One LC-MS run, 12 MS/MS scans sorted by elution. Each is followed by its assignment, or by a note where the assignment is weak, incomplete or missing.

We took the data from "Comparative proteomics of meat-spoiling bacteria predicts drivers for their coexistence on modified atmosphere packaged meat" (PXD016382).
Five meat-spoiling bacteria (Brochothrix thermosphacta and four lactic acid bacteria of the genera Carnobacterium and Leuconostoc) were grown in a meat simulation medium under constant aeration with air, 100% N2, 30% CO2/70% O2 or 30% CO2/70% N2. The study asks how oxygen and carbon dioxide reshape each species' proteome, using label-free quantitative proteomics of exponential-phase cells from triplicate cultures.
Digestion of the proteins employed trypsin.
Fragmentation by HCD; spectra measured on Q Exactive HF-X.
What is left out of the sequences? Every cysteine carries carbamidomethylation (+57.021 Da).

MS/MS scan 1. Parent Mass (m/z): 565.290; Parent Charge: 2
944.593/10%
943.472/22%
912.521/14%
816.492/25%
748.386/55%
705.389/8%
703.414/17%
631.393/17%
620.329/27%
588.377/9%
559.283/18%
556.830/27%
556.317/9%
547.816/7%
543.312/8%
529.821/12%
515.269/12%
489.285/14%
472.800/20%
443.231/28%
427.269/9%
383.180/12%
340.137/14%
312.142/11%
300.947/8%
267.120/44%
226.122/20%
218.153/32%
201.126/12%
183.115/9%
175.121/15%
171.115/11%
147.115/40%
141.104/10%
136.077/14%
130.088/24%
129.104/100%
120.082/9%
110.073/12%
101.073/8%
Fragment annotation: no ion series assigned
Peptide call: unknown

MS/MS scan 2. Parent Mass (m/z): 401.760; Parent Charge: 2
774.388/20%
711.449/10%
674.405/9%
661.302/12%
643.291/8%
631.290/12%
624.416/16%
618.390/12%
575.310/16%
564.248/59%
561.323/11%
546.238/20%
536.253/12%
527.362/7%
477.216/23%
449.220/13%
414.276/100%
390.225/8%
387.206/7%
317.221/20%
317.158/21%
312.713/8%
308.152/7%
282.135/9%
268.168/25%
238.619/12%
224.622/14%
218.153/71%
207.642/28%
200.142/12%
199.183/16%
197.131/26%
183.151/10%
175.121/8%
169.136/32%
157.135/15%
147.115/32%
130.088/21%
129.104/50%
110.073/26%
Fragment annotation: {"y1-NH3": 130.088, "y1": 147.115, "b5": 527.362, "y5": 561.323, "y6": 674.405}
Peptide call: KLAITEK [75%]

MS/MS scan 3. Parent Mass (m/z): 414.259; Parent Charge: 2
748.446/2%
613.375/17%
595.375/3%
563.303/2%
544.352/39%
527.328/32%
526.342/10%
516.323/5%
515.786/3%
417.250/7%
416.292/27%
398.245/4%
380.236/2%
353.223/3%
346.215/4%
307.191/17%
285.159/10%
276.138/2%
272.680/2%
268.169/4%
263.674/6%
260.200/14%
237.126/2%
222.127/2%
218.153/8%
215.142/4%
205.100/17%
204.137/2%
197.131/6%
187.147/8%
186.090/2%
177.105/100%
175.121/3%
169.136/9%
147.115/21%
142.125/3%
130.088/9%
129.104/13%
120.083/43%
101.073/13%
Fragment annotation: {"y1": 175.121, "a2": 187.147, "b2-H2O": 197.131, "b2": 215.142, "y5²⁺": 307.191, "y3": 417.250, "y4": 516.323, "y5": 613.375}
Peptide call: LTPVLER [55%]

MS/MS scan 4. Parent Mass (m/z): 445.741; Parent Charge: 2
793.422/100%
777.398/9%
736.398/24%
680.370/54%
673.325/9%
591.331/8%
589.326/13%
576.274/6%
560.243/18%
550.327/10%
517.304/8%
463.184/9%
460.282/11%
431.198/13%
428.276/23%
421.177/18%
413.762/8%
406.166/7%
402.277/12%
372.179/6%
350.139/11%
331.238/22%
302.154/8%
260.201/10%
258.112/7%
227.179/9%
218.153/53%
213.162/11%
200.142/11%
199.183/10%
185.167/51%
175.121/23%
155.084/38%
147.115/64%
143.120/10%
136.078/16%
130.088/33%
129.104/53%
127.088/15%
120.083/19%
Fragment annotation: {"imm. F": 120.083, "a2": 127.088, "y1-H2O": 129.104, "y1-NH3": 130.088, "y1": 147.115, "b2": 155.084, "y2-H2O": 200.142, "y2": 218.153, "b3": 302.154, "y3": 331.238, "internal EEL": 372.179, "internal FEE": 406.166, "b4": 431.198, "y4": 460.282, "b5": 560.243, "y5": 589.326, "b6": 673.325, "y6": 736.398, "y7": 793.422}
Peptide call: PGFEELAK [90%]

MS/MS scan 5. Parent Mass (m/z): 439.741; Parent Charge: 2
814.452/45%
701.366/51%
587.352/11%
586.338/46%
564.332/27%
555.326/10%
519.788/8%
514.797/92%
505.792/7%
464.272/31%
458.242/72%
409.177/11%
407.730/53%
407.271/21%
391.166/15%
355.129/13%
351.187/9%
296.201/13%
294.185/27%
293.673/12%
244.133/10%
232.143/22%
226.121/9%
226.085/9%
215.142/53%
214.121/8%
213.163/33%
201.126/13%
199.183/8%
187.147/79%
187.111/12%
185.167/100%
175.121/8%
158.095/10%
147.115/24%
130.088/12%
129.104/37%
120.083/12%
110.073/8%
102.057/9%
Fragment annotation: {"a1": 102.057, "imm. F": 120.083, "y1-NH3": 130.088, "y1": 147.115, "b2-H2O": 226.085, "y2": 294.185, "b3-H2O": 355.129, "y3": 407.271}
Peptide call: ENEVLFK [25%]

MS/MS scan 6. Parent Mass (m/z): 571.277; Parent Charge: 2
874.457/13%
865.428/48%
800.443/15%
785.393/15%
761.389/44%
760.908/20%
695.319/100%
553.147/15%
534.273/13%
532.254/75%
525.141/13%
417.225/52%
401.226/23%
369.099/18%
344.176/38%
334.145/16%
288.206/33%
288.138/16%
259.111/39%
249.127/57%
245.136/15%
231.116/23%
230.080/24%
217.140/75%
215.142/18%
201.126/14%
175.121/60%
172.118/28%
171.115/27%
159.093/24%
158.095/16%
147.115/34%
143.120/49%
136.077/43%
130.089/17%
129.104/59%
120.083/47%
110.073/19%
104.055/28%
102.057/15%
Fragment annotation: no ion series assigned
Peptide call: no reliable match

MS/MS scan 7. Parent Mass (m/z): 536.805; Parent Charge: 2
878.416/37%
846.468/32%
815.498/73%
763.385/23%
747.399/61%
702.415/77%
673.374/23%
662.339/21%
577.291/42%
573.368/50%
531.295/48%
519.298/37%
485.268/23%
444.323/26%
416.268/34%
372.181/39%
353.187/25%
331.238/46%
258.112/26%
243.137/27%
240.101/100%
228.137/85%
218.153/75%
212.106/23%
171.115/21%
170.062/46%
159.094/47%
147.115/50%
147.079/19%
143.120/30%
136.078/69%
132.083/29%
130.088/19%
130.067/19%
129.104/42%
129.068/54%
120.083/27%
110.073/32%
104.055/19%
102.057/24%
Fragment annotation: {"a1": 102.057, "y1-H2O": 129.104, "y1-NH3": 130.088, "y1": 147.115, "y2": 218.153, "b2-H2O": 240.101, "b2": 258.112, "y3": 331.238, "b3-H2O": 353.187, "internal LEE": 372.181, "y4": 444.323, "internal LEEI": 485.268, "y5": 573.368, "y6": 702.415, "y7": 815.498}
Peptide call: EQLEEIIAK [99%]

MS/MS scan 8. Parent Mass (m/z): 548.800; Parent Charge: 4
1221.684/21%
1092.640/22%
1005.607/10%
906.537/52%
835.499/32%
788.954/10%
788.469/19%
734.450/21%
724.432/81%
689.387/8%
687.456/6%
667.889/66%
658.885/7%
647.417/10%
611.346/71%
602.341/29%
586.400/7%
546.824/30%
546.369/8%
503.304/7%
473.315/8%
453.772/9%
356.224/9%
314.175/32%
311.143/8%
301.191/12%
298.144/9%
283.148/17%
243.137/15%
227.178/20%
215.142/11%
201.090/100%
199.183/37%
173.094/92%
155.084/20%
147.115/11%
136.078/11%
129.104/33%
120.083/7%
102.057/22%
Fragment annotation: no ion series assigned
Peptide call: unassigned

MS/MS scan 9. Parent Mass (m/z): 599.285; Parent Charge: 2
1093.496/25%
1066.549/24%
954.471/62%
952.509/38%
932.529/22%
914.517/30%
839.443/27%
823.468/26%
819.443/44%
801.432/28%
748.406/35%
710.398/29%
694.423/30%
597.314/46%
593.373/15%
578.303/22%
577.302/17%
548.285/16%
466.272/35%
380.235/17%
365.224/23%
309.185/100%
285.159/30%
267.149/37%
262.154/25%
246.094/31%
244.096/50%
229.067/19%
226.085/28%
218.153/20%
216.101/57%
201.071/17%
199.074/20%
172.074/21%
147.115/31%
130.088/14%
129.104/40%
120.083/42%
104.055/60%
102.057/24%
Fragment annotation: {"imm. E": 102.057, "imm. M": 104.055, "imm. F": 120.083, "y1-H2O": 129.104, "y1-NH3": 130.088, "y1": 147.115, "a2": 216.101, "y2": 218.153, "b2-H2O": 226.085, "b2": 244.096, "y3": 365.224, "y4": 466.272, "y5": 597.314, "y6": 710.398, "y7": 839.443, "y8": 954.471}
Peptide call: NEDELMTFAK [75%]; ENDELMTFAK [25%]
Different peptides fit this precursor.
Likely also present: MNEETFSLVK (2+, m/z 599.30): b2 246.094, y5 593.373, y6 694.423, y7 823.468, y8 952.509, y9 1066.549

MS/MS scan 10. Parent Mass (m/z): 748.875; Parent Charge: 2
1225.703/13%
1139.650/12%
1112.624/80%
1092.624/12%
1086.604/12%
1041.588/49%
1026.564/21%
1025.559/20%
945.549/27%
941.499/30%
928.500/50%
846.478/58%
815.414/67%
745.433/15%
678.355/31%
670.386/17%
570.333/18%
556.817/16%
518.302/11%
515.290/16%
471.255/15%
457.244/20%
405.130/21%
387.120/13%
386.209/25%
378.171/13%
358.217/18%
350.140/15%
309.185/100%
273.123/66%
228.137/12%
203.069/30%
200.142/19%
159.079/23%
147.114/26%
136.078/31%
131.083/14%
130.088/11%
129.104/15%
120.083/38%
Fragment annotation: no ion series assigned
Peptide call: none found

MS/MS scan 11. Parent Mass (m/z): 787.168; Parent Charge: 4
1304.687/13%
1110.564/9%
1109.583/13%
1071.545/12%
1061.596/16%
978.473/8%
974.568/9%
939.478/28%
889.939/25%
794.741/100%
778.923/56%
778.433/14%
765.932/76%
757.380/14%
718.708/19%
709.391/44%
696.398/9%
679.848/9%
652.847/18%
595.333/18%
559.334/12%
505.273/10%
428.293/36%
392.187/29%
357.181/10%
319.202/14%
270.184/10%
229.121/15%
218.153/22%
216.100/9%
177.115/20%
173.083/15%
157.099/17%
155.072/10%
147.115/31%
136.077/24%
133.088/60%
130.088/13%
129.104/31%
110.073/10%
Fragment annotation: no ion series assigned
Peptide call: unassigned

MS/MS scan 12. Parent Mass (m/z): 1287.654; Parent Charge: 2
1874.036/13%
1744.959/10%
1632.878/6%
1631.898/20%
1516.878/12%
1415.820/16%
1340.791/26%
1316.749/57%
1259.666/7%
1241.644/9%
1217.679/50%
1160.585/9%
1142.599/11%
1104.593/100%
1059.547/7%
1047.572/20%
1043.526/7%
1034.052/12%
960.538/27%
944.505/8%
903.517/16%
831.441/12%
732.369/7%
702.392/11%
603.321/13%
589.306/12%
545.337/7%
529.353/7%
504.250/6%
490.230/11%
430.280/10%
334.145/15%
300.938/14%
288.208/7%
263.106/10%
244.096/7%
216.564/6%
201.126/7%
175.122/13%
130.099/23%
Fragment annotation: no ion series assigned
Peptide call: no peptide assigned